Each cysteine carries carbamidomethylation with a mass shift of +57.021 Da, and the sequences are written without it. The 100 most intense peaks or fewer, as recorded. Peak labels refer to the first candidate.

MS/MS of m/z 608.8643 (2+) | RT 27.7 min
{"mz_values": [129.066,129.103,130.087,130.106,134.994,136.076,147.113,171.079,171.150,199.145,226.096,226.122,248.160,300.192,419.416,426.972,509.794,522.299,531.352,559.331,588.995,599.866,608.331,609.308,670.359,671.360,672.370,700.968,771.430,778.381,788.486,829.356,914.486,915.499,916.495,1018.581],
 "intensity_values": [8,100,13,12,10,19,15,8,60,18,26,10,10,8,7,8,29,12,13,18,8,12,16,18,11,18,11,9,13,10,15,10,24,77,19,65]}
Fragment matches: 147.113 (y1+); 248.160 (y2+); 531.352 (y5+); 788.486 (y7+); 1018.581 (y9+); 509.794 (y9++); 559.331 (y10++); 199.145 (b2+); 300.192 (b3+); 129.103 (y1-H2O+); 130.087 (y1-NH3+); 171.150 (a2+); 130.106 (y1-H2O+ iso1)
ID: VVTEEKIAVTK (confidence 99%)
Modifications: none; Formula: C54H97N13O18; Calculated monoisotopic mass: 1215.7075 Da; Mass error: +5.4 ppm; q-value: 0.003; Organism: Pogona vitticeps; Measured neutral mass: 1215.714 Da; Residues the ladder does not order: E5-K6, I7-V9

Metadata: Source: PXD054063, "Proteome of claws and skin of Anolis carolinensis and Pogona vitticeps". Organisms in this study: Anolis carolinensis and Pogona vitticeps. Sample conditions: material: back skin. Proteolysis was carried out with trypsin. Fragmentation: HCD; instrument: Orbitrap Exploris 480.